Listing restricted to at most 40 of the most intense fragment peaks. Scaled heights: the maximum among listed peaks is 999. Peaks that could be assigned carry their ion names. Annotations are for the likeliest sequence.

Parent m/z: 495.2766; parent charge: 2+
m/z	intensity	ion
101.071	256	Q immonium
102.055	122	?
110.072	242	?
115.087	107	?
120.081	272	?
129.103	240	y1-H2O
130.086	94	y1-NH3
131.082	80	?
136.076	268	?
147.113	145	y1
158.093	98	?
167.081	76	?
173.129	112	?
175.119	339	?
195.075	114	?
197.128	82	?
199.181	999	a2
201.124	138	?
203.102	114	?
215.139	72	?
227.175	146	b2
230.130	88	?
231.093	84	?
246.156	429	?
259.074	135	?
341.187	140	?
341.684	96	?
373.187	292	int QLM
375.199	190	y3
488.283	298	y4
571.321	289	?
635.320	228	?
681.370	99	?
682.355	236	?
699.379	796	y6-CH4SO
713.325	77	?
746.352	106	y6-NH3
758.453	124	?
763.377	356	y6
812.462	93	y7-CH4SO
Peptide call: LLM[+15.9949]QLMPK
P(correct): 90%
Alternative assignments: nothing close
Elemental formula: C44H80N10O11S2 | Theoretical neutral mass: 988.5449 Da | Share of listed intensity explained: 48% | Cleavages seen: 4 of 7 | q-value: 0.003 | From protein: Mediator of RNA polymerase II transcription subunit 25 (MED25, Q9VDR1) | Observed mass: 988.539 Da | Stretches of unproven order: M3-Q4, M6-P7

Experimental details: Source organism: Drosophila melanogaster. Digestion of the proteins employed trypsin. Instrument = Q Exactive; fragmentation = HCD.